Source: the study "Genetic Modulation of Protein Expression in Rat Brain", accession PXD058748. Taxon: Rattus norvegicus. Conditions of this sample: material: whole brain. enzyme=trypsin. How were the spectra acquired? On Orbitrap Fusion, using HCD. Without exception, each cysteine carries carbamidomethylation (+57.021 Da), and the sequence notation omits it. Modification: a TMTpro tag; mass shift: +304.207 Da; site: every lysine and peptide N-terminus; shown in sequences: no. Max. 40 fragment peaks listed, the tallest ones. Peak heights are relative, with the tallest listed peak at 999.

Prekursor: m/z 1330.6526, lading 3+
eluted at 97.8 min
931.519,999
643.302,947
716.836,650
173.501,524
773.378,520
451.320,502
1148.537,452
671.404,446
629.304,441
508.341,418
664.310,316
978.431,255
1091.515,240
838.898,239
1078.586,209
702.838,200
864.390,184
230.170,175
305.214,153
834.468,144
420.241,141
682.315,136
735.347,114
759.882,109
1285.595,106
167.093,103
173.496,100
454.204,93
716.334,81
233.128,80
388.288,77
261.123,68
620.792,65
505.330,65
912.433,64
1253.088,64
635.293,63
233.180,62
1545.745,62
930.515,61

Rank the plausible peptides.
DEDAENLGHFIMFPANGNIDLMYFPYYGK (confidence 0.99)

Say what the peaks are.
  233.13 internal PY-CO
  261.12 internal PY
  305.21 tag ion
  420.24 b(1)+
  451.32 y(1)+
  454.20 internal PANGN
  508.34 y(2)+
  643.30 b(9)++
  664.31 b(3)+
  671.40 y(3)+
  716.84 b(10)++
  735.35 b(4)+
  773.38 b(11)++
  834.47 y(4)+
  838.90 b(12)++
  864.39 b(5)+
  912.43 b(13)++
  931.52 y(5)+
  978.43 b(6)+
  1078.59 y(6)+
  1091.52 b(7)+
  1148.54 b(8)+
  1253.09 b(20)++
  1285.60 b(9)+
  1545.75 b(11)+